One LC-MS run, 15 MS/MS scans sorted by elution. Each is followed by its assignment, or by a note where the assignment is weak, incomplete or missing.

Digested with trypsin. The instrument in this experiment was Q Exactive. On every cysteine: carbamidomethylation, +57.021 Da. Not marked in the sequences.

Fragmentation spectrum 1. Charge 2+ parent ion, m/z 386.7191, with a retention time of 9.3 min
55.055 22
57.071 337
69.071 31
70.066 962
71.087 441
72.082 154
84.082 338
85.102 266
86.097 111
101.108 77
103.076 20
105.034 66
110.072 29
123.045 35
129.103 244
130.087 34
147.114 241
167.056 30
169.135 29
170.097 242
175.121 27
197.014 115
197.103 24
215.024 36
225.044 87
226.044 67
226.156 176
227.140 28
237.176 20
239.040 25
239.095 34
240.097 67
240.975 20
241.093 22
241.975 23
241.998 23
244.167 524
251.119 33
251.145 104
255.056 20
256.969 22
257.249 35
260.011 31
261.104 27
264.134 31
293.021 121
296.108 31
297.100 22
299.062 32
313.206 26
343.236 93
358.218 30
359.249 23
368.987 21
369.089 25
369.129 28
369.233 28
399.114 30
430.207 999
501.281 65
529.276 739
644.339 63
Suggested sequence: GRTDVPK
Probability: 80%
Annotated peaks:
430.207 → b4
70.066 → P immonium
529.276 → b5
244.167 → y2
84.082 → K-NH3 immonium
129.103 → y1-H2O
147.114 → y1
226.156 → y2-H2O
72.082 → V immonium
343.236 → y3
101.108 → K immonium
501.281 → a5
130.087 → y1-NH3
227.140 → y2-NH3
197.103 → b2-NH3

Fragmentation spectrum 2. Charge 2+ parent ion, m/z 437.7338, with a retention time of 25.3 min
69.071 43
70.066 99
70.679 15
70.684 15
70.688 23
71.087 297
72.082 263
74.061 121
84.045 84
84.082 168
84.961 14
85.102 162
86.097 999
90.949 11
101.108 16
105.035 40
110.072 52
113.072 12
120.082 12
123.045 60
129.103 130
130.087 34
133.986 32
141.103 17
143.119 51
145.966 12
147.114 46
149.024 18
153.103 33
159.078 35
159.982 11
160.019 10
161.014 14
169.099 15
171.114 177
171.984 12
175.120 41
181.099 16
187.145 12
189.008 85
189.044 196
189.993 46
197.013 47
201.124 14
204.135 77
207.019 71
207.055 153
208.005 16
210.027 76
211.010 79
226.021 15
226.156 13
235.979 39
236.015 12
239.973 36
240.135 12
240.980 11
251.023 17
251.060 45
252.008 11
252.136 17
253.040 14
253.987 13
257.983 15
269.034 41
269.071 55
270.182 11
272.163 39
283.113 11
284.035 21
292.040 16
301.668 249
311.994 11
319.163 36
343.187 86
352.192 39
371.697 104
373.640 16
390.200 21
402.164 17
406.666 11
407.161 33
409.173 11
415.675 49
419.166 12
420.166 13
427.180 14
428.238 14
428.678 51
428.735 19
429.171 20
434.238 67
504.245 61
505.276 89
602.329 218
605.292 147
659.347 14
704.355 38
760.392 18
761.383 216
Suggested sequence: IGVTNADGK
Probability: 99%
Annotated peaks:
86.097 → L/I immonium
72.082 → V immonium
761.383 → y8
171.114 → b2
84.082 → K-NH3 immonium
605.292 → y6
129.103 → y1-H2O
74.061 → T immonium
204.135 → y2
504.245 → y5
143.119 → a2
147.114 → y1
704.355 → y7
319.163 → y3
130.087 → y1-NH3
153.103 → b2-H2O
390.200 → y4
428.735 → parent-H2O^2+
402.164 → internal TNAD
101.108 → K immonium
270.182 → b3
Probable second peptide in the scan: LGTPAGTTR (2+), giving y1 175.120, b3 272.163, y4 434.238, y5 505.276, y6 602.329

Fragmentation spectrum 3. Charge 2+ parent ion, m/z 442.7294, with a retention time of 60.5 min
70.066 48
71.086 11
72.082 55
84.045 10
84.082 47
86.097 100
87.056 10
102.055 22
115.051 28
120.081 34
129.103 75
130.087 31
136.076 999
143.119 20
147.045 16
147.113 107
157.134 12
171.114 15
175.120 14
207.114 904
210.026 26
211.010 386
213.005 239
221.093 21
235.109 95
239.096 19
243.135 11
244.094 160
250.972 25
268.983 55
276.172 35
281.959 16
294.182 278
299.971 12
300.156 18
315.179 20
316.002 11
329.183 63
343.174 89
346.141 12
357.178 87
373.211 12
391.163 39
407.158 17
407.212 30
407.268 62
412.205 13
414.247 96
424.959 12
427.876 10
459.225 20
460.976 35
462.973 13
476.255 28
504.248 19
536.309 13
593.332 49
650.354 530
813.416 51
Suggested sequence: AYGGEIFK
Probability: 99%
Annotated peaks:
136.076 → Y immonium
207.114 → a2
650.354 → y6
294.182 → y2
244.094 → internal GGE
147.113 → y1
86.097 → L/I immonium
235.109 → b2
357.178 → internal GGEI
129.103 → y1-H2O
407.268 → y3
813.416 → y7
593.332 → y5
84.082 → K-NH3 immonium
276.172 → y2-H2O
120.081 → F immonium
130.087 → y1-NH3
407.212 → y7^2+
115.051 → internal GG
102.055 → E immonium
221.093 → internal YG
300.156 → internal GEI
407.158 → internal YGGE
536.309 → y4
243.135 → internal EI
87.056 → internal GG-CO
84.045 → E-H2O immonium

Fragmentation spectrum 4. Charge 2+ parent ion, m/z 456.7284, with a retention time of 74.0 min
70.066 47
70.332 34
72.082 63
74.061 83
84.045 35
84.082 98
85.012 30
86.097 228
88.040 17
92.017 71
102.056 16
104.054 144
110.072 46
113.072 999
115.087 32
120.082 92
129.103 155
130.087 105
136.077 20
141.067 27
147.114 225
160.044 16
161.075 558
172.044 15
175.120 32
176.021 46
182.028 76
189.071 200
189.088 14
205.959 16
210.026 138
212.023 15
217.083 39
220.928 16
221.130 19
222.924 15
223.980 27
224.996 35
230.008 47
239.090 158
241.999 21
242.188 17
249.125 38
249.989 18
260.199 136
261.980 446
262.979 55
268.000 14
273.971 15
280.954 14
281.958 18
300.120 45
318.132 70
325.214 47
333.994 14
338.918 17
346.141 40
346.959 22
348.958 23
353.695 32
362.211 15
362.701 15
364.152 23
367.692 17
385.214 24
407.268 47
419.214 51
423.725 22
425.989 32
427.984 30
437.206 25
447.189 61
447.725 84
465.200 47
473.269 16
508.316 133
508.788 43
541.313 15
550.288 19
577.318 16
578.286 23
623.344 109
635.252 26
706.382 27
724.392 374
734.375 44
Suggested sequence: GMTDTFLK
Probability: 99%
Annotated peaks:
161.075 → a2
724.392 → y6
86.097 → L/I immonium
147.114 → y1
189.071 → b2
129.103 → y1-H2O
104.054 → M immonium
260.199 → y2
508.316 → y4
623.344 → y5
130.087 → y1-NH3
84.082 → K-NH3 immonium
120.082 → F immonium
447.725 → parent-H2O^2+
74.061 → T immonium
318.132 → internal TDT
419.214 → y7-H2O^2+
465.200 → internal TDTF
407.268 → y3
300.120 → internal TDT-H2O
346.141 → internal DTF-H2O
353.695 → y6-H2O^2+
706.382 → y6-H2O
635.252 → b6-H2O
364.152 → internal DTF
88.040 → D immonium
242.188 → y2-H2O
362.211 → internal TFL
362.701 → y6^2+

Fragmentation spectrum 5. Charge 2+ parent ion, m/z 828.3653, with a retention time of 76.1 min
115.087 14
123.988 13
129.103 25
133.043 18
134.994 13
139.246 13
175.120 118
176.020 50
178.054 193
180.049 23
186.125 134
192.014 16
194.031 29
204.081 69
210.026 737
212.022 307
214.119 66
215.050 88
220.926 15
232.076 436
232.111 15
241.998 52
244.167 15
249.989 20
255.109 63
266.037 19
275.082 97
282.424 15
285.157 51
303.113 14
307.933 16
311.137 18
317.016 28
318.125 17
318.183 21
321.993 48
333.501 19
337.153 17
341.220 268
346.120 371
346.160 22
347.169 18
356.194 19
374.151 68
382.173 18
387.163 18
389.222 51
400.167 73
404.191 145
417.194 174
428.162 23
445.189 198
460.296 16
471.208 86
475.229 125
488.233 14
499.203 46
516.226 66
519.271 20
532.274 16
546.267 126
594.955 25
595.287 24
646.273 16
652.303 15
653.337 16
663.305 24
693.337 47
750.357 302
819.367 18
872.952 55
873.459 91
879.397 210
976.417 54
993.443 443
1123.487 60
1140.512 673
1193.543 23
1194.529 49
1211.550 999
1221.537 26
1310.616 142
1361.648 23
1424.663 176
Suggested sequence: ACNVAFNEGFAAGGDR
Probability: 99%
Annotated peaks:
1211.550 → y12
1140.512 → y11
993.443 → y10
232.076 → b2
346.120 → b3
750.357 → y8
879.397 → y9
445.189 → b4
1424.663 → y14
417.194 → a4
404.191 → y4
1310.616 → y13
186.125 → internal NV-CO
546.267 → y6
475.229 → y5
175.120 → y1
275.082 → internal CN
204.081 → a2
374.151 → internal CNV
516.226 → b5
214.119 → internal NV
1123.487 → y11-NH3
976.417 → y10-NH3
285.157 → internal NVA
1194.529 → y12-NH3
693.337 → y7
499.203 → b5-NH3
1193.543 → y12-H2O
428.162 → b4-NH3
318.183 → internal VAF
133.043 → C(cam) immonium
387.163 → y4-NH3
347.169 → y3
819.367 → parent-H2O^2+
318.125 → a3
646.273 → b6-NH3
488.233 → a5

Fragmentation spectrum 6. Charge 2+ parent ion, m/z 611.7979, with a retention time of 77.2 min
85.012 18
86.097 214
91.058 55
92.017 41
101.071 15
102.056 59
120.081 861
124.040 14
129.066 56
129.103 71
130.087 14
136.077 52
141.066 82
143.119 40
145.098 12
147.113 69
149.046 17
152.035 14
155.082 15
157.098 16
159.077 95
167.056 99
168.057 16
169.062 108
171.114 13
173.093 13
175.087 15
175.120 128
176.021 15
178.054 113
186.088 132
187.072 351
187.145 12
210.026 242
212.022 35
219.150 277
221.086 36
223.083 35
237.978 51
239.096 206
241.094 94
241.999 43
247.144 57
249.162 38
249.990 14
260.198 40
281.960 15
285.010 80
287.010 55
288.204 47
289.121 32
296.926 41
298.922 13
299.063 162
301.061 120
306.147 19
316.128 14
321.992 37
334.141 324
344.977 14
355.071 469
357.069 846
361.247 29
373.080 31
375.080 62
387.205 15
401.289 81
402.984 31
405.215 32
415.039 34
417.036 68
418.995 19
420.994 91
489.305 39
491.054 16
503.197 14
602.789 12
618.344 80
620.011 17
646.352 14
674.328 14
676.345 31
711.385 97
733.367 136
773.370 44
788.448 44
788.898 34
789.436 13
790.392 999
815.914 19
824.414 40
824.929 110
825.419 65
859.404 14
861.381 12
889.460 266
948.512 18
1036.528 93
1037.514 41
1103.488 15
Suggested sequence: GEFVGGCDIIR
Probability: 99%
Annotated peaks:
790.392 → y7
120.081 → F immonium
187.072 → b2
334.141 → b3
219.150 → internal FV-CO
889.460 → y8
86.097 → L/I immonium
733.367 → y6
175.120 → y1
169.062 → b2-H2O
159.077 → a2
1036.528 → y9
401.289 → y3
129.103 → internal VG-CO
102.056 → E immonium
247.144 → internal FV
288.204 → y2
773.370 → y7-NH3
676.345 → y5
306.147 → a3
157.098 → internal VG
316.128 → b3-H2O
602.789 → parent-H2O^2+

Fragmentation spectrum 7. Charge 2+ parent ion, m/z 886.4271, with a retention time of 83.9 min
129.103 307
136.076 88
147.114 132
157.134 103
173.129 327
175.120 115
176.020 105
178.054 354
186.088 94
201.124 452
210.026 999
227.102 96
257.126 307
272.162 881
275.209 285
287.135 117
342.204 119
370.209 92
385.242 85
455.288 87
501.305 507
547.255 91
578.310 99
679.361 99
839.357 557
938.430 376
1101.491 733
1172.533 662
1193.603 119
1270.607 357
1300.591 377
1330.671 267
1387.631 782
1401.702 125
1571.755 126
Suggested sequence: SIALSQAYVYENEER
Probability: 99%
Annotated peaks:
272.162 → b3
1387.631 → y11
1101.491 → y8
1172.533 → y9
839.357 → y6
201.124 → b2
1300.591 → y10
938.430 → y7
173.129 → a2
1571.755 → y13
287.135 → y2-NH3
175.120 → y1
547.255 → y4
136.076 → Y immonium
385.242 → b4

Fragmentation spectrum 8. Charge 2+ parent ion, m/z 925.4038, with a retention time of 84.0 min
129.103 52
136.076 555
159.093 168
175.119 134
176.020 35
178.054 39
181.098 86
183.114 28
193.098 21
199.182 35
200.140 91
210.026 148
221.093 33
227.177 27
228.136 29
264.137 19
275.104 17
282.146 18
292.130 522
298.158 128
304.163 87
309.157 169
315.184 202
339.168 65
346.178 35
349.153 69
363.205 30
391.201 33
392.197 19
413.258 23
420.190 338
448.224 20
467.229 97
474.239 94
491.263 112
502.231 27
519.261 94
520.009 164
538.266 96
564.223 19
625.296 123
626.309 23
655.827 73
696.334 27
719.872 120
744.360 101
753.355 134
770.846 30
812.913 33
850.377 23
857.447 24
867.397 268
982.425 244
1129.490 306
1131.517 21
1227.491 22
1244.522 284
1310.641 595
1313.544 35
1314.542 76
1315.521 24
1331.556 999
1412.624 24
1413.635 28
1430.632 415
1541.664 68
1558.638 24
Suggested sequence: AGYQVSDFDNGASAYER
Probability: 99%
Annotated peaks:
1331.556 → y12
136.076 → Y immonium
292.130 → b3
1430.632 → y13
420.190 → b4
1129.490 → y10
1244.522 → y11
867.397 → y8
982.425 → y9
753.355 → y7
175.119 → y1
625.296 → y5
491.263 → a5
467.229 → y3
538.266 → y4
519.261 → b5
200.140 → internal QV-CO
304.163 → y2
349.153 → internal GYQ
1541.664 → y14-NH3
1313.544 → y12-H2O
221.093 → internal GY
391.201 → internal YQV
770.846 → y14-H2O^2+
228.136 → internal QV
1413.635 → y13-H2O 13C
502.231 → b5-NH3
696.334 → y6
1412.624 → y13-H2O
850.377 → b8-H2O
1227.491 → y11-NH3
193.098 → internal GY-CO
448.224 → internal GYQV
264.137 → a3
392.197 → a4

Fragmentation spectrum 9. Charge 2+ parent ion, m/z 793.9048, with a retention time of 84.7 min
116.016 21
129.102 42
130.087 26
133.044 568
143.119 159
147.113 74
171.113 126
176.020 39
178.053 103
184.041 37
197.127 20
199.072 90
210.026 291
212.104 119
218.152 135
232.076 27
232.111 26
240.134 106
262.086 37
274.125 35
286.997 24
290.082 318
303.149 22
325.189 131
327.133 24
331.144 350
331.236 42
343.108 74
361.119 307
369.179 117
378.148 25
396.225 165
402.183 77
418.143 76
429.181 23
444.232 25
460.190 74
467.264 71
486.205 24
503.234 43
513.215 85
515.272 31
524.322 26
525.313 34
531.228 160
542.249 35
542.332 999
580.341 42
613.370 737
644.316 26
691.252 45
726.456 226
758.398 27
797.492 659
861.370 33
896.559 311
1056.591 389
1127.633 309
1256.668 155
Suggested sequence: GLCEACVAIAPNLAK
Probability: 99%
Annotated peaks:
542.332 → y5
613.370 → y6
797.492 → y8
133.044 → C(cam) immonium
1056.591 → y10
331.144 → b3
290.082 → internal CE
896.559 → y9
1127.633 → y11
361.119 → internal CEA
726.456 → y7
396.225 → internal IAPN
531.228 → b5
143.119 → a2
1256.668 → y12
218.152 → y2
325.189 → internal PNL
171.113 → b2
212.104 → internal PN
513.215 → b5-H2O
402.183 → internal ACVA
460.190 → b4
343.108 → internal CEA-H2O
147.113 → y1
691.252 → b6
503.234 → a5
129.102 → y1-H2O
331.236 → y3
262.086 → internal CE-CO
274.125 → internal LC
525.313 → y5-NH3
861.370 → b8
232.076 → internal AC
130.087 → y1-NH3
444.232 → internal CVAI
303.149 → a3

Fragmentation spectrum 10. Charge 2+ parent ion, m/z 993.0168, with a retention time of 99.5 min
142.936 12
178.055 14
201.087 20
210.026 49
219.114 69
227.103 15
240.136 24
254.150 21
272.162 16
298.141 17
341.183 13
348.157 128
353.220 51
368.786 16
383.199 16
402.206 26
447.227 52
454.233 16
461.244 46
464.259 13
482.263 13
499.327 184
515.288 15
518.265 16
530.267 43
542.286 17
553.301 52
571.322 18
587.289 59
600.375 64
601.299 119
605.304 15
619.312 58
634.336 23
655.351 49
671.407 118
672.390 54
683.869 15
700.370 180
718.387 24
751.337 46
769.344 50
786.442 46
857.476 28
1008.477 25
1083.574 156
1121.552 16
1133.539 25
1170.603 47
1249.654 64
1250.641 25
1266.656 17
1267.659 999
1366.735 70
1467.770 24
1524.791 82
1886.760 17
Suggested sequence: FAELGTVPSPEADATPAALK
Probability: 99%
Annotated peaks:
1267.659 → y13
499.327 → y5
700.370 → b7-H2O
1083.574 → y11
348.157 → b3
601.299 → b6-H2O
671.407 → y7
1524.791 → y16
1366.735 → y14
219.114 → b2
600.375 → y6
1249.654 → y13-H2O
619.312 → b6
353.220 → internal PAAL
1170.603 → y12
461.244 → b4
786.442 → y8
857.476 → y9
1250.641 → y13-NH3
718.387 → b7
240.136 → internal PAA
1467.770 → y15
634.336 → y13^2+
254.150 → internal LGT-H2O
201.087 → internal AE
298.141 → internal PEA
542.286 → y11^2+
518.265 → b5
272.162 → internal LGT
227.103 → internal PE
683.869 → y14^2+
341.183 → internal ATPA

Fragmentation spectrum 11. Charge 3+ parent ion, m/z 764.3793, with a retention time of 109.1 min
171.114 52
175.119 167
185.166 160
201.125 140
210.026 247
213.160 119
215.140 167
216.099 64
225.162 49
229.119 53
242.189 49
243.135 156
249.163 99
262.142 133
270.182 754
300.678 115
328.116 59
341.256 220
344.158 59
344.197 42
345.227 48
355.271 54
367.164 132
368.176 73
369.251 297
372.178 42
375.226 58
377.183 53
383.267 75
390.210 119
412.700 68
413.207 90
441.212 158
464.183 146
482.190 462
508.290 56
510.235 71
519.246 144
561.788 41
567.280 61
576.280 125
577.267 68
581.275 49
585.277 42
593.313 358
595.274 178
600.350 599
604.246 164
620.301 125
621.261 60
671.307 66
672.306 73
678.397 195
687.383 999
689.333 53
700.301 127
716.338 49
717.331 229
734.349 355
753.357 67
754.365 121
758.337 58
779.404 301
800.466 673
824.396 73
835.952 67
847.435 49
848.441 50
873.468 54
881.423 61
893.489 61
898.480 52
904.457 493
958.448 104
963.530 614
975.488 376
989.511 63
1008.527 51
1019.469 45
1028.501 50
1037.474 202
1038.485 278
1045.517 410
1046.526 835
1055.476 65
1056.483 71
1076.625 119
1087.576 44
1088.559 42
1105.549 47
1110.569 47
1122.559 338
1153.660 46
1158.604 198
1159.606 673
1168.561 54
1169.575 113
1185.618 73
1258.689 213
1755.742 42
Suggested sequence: SANANYLPGPDDIYISPSQIR
Probability: 90%
Annotated peaks:
687.383 → y6
800.466 → y7
963.530 → y8
600.350 → y5
482.190 → internal PGPDD
734.349 → b7
779.404 → y14^2+
717.331 → b7-NH3
595.274 → internal PGPDDI
175.119 → y1
367.164 → internal PGPD
1076.625 → y9
300.678 → y5^2+
835.952 → y15^2+
621.261 → b6
344.158 → b4
328.116 → internal PDD
716.338 → b7-H2O
344.197 → y6^2+
Probable second peptide in the scan: HTDNLTAAGSSIFAGLNTEGASR (3+), giving y4 390.210, y6 620.301, b7 753.357, b8 824.396, y8 847.435, y9 904.457, y10 975.488, b11 1055.476, y11 1122.559, b12 1168.561

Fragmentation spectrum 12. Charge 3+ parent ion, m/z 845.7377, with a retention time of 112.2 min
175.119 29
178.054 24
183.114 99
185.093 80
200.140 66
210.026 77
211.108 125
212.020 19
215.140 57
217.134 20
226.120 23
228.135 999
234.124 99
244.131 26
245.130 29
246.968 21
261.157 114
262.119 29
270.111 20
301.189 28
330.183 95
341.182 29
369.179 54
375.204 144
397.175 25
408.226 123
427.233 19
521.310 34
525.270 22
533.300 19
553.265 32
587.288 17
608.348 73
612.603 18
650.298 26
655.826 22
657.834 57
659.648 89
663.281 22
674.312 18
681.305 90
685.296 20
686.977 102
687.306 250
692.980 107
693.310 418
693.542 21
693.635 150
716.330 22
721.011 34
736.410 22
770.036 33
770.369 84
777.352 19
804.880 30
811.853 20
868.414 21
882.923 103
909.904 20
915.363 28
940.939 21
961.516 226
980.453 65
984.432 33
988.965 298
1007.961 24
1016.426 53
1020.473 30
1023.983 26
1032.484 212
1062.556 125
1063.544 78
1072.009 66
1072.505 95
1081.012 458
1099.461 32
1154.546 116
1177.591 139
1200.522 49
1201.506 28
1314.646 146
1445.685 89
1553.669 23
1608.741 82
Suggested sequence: INFPSPDGVYMHDTPQQSLFNK
Probability: 99%
Annotated peaks:
228.135 → b2
1081.012 → y19^2+
988.965 → y17^2+
961.516 → y8
1032.484 → y18^2+
1314.646 → y11
375.204 → b3
1177.591 → y10
1062.556 → y9
211.108 → b2-NH3
408.226 → y3
1154.546 → y20^2+
261.157 → y2
882.923 → y15^2+
234.124 → internal NF-CO
1072.505 → b10-H2O
1445.685 → y12
770.369 → y20^3+ 13C
1608.741 → y13
185.093 → internal PS
608.348 → y5
200.140 → a2
1072.009 → y19-H2O^2+
980.453 → y17-NH3^2+
657.834 → y11^2+
369.179 → internal PDGV
721.011 → y19^3+
521.310 → y4
770.036 → y20^3+
553.265 → internal PSPDGV
804.880 → y13^2+
245.130 → internal FP
262.119 → internal NF
244.131 → y2-NH3
1023.983 → y18-NH3^2+
397.175 → internal PSPD
1007.961 → b18^2+
226.120 → internal PQ
736.410 → y6
663.281 → internal PDGVYM
270.111 → internal PDG
217.134 → internal FP-CO

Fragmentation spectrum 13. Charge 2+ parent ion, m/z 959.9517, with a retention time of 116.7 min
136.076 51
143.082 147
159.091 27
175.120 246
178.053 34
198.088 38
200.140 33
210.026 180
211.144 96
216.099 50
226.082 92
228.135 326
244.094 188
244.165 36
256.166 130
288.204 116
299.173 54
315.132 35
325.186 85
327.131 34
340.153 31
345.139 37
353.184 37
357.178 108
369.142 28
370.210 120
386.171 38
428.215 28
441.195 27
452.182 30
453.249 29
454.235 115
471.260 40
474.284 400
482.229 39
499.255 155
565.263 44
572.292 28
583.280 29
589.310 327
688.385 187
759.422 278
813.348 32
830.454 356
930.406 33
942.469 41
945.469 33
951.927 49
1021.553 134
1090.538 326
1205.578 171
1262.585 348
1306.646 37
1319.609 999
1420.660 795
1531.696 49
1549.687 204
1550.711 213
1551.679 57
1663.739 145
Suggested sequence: AALNETGGDMEAAVDWLR
Probability: 99%
Annotated peaks:
1319.609 → y12
1420.660 → y13
474.284 → y3
830.454 → y7
1262.585 → y11
589.310 → y4
1090.538 → y9
228.135 → internal LN
759.422 → y6
175.120 → y1
1549.687 → y14
244.094 → internal NE
688.385 → y5
1205.578 → y10
499.255 → b5
143.082 → b2
1663.739 → y15
256.166 → b3
370.210 → b4
288.204 → y2
357.178 → internal LNE
226.082 → internal NE-H2O
299.173 → internal ALN
216.099 → internal TGG
1531.696 → y14-H2O
942.469 → y8-NH3
471.260 → a5
482.229 → b5-NH3
198.088 → internal TGG-H2O
345.139 → internal NET
353.184 → b4-NH3
327.131 → internal NET-H2O
200.140 → internal LN-CO
583.280 → b6-NH3
572.292 → y4-NH3
428.215 → internal ALNE
159.091 → W immonium

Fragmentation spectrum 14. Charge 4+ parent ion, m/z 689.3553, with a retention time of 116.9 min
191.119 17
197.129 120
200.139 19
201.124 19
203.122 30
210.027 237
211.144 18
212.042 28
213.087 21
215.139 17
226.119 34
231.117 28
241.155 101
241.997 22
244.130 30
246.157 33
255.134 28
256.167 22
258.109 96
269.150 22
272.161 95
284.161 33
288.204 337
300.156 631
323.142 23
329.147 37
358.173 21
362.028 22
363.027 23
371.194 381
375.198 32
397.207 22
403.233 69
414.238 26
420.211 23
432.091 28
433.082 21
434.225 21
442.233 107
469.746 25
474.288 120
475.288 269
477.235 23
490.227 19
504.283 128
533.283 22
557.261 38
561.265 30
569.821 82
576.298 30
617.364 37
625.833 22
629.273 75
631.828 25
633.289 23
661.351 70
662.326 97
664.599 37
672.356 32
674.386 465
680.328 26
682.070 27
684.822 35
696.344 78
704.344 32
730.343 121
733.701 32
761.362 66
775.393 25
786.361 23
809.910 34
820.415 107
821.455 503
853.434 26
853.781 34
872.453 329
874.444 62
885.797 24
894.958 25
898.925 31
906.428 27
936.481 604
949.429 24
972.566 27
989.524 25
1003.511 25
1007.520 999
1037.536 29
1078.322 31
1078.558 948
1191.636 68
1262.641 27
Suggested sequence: VPVFIGHSEAVNIEFDKPITADEAR
Probability: 90%
Annotated peaks:
872.453 → y8
197.129 → b2
820.415 → b15^2+
696.344 → y12^2+
809.910 → y14^2+
246.157 → y2
733.701 → y20^3+
375.198 → y3
561.265 → y5
1037.536 → b10
1262.641 → y11
853.434 → y23^3+
894.958 → y16^2+
631.828 → y11^2+
775.393 → y7
885.797 → y24^3+
323.142 → y6-NH3^2+
625.833 → b12^2+
358.173 → y3-NH3
490.227 → y4

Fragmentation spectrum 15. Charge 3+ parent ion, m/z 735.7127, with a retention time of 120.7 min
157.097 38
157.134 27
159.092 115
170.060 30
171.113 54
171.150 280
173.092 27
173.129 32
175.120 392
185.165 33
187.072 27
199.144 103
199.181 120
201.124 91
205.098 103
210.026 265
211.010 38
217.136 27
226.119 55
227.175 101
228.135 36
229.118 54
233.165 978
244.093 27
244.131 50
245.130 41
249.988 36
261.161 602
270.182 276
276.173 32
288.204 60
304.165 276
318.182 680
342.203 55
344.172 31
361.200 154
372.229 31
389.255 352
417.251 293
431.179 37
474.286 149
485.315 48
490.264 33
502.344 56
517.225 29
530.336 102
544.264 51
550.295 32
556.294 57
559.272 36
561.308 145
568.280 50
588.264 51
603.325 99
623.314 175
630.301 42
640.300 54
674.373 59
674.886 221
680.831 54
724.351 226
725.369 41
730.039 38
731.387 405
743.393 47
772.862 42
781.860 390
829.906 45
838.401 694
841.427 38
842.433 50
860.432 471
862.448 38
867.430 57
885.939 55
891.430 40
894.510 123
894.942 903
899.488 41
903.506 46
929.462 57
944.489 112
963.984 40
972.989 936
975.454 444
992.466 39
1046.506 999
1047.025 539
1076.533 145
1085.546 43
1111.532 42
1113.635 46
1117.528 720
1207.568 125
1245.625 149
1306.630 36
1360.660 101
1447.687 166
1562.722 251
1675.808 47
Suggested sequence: IFGVLLDSDKAADEGAEIWR
Probability: 99%
Annotated peaks:
1046.506 → y9
233.165 → a2
972.989 → y18^2+
894.942 → y16^2+
1117.528 → y10
838.401 → y15^2+
318.182 → b3
261.161 → b2
860.432 → y7
975.454 → y8
731.387 → y6
175.120 → y1
781.860 → y14^2+
389.255 → a4
417.251 → b4
304.165 → internal FGV
270.182 → internal GVL
1562.722 → y14
724.351 → y13^2+
623.314 → y11^2+
1447.687 → y13
361.200 → y2
474.286 → y3
1245.625 → y11
199.181 → internal LL-CO
159.092 → W immonium
944.489 → y17^2+
205.098 → internal FG
530.336 → b5
227.175 → internal LL
1360.660 → y12
603.325 → y4
201.124 → internal LD-CO
674.373 → y5
502.344 → a5
342.203 → internal LLD
885.939 → y16-H2O^2+
229.118 → internal LD
680.831 → y12^2+
244.131 → internal DK
1675.808 → y15
772.862 → y14-H2O^2+
963.984 → y18-H2O^2+
157.097 → internal GV
730.039 → parent-NH3^3+
431.179 → internal LDSD
559.272 → y10^2+
344.172 → y2-NH3
187.072 → internal AD